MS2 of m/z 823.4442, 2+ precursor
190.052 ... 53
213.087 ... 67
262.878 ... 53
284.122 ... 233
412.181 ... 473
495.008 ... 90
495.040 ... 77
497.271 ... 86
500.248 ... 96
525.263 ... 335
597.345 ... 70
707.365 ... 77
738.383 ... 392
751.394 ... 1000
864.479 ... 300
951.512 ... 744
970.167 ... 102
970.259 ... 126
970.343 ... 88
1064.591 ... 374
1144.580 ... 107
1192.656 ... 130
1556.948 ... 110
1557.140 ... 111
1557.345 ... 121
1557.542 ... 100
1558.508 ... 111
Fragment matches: y7 = 751.394, y8 = 864.479, y9 = 951.512, y10 = 1064.591, y11 = 1192.656, y14^2+ = 738.383, internal PD = 213.087, internal PDA = 284.122, internal PDAQ = 412.181, internal PDAQI = 525.263
Proposed peptide: AVPDAQISIPYASVSK
Reliability: probable, 90%
Runners-up: none
Chemical formula: C74H120N18O24
Theoretical neutral mass: 1644.8723 Da
Share of listed intensity explained: 72%
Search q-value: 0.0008
Protein: Uncharacterized protein (SS50377_12657, V6LTV6)
Taxon: Spironucleus salmonicida
Order not fixed by the main ion series: A1-V2, P3-A5, P10-K16

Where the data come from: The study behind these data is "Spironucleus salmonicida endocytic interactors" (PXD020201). Organism of origin: Spironucleus salmonicida. The sample: extract: native anti-HA co-immunoprecipitation eluate. Digest: trypsin. For these measurements the instrument was Orbitrap Fusion Lumos.